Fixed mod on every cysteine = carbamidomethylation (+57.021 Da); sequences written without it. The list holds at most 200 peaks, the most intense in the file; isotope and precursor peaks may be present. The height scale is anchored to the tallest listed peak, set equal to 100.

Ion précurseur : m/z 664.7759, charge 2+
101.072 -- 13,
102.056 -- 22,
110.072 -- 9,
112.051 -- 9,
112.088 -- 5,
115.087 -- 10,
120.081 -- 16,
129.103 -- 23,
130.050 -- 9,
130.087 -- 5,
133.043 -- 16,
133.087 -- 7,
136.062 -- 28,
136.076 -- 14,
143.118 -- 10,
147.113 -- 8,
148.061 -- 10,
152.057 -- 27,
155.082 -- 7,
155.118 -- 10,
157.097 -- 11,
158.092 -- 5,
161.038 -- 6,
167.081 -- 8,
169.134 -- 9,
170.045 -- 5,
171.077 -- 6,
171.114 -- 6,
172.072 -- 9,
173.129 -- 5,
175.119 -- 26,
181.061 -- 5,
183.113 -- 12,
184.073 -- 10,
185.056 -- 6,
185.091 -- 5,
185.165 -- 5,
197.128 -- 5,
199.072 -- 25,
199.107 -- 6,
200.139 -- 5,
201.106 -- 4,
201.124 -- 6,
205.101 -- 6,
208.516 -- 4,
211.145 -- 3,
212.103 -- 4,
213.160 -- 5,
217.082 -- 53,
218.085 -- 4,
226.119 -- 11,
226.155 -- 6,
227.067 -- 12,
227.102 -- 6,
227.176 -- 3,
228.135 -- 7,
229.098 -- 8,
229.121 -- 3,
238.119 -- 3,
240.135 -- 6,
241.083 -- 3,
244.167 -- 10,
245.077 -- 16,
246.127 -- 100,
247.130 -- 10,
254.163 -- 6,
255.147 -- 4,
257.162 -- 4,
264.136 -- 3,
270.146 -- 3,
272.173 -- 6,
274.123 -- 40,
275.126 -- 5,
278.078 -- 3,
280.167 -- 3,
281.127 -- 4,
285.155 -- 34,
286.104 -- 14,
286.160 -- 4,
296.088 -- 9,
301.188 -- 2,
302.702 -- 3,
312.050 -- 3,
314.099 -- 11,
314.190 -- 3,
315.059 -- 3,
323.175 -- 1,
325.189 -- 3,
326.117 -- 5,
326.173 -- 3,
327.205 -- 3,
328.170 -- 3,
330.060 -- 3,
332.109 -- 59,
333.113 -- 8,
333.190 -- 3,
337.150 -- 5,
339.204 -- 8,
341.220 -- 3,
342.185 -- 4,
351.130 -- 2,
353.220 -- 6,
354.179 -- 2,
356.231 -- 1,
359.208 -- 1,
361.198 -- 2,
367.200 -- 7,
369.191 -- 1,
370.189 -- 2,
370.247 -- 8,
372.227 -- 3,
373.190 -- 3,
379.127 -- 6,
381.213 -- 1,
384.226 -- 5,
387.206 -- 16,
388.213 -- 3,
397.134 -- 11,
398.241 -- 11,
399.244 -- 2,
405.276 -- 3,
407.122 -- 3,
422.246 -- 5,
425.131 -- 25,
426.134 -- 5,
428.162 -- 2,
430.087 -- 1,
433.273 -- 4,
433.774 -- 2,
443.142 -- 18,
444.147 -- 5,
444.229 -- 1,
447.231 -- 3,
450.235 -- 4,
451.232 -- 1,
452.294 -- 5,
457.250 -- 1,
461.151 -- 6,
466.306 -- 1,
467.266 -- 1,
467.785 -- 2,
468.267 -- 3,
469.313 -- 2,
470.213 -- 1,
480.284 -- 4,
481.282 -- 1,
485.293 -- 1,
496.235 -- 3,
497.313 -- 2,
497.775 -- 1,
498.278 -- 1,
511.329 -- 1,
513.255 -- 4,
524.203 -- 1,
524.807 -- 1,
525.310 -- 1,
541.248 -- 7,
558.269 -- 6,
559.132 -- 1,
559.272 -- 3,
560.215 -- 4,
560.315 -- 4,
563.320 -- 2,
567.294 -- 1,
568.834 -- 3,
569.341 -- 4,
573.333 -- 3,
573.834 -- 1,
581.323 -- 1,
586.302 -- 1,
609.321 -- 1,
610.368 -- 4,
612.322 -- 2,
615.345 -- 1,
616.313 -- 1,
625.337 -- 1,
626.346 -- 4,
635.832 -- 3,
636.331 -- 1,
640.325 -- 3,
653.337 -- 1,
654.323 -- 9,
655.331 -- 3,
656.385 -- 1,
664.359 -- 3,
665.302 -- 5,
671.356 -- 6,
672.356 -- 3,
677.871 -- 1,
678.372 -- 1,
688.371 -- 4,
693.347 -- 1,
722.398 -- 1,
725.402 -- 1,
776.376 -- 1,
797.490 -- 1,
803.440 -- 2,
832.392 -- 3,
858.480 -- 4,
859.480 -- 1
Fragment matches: 148.06 y1 | 315.06 y2 | 430.09 y3 | 559.13 y4 | 274.12 b2 | 387.21 b3 | 444.23 b4 | 558.27 b5 | 671.36 b6 | 130.05 y1-H2O | 217.08 y2-H3PO4 | 332.11 y3-H3PO4 | 461.15 y4-H3PO4 | 560.22 y5-H3PO4 | 541.25 b5-NH3 | 654.32 b6-NH3 | 133.04 a1 | 246.13 a2 | 359.21 a3 | 285.16 internal LGN | 327.21 internal NLV | 384.23 internal GNLV | 398.24 internal LLGN | 102.06 immonium E | 218.09 y2-H3PO4 M+1 | 247.13 a2 M+1 | 275.13 b2 M+1 | 286.16 internal LGN M+1 | 333.11 y3-H3PO4 M+1 | 388.21 b3 M+1 | 399.24 internal LLGN M+1 | 559.27 b5 M+1 | 655.33 b6-NH3 M+1 | 672.36 b6 M+1
Call: CLLGNLVEDS(ph)E - 99%
Modifications: phosphorylation on S10 | Calculated monoisotopic mass: 1327.5367 Da | Precursor error: +0.4 ppm | Matched intensity: 35% | Bond coverage: 9 of 10 | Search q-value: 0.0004 | Protein: gamma-glutamylcyclotransferase (NCU00741, Q7SED7) | Location: 473-483

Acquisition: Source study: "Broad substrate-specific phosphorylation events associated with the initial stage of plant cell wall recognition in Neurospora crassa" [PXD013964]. The sample was taken from Neurospora crassa. Sample conditions: strain: FGSC 2489; genotype: wild type; medium: Vogel's salts, pre-grown on 2% sucrose; treatment: D-xylose; dose: 2 mM; time: 2 minute; extract: IMAC phosphopeptide enrichment. Proteins were proteolysed with trypsin. The measurements were made on Q Exactive.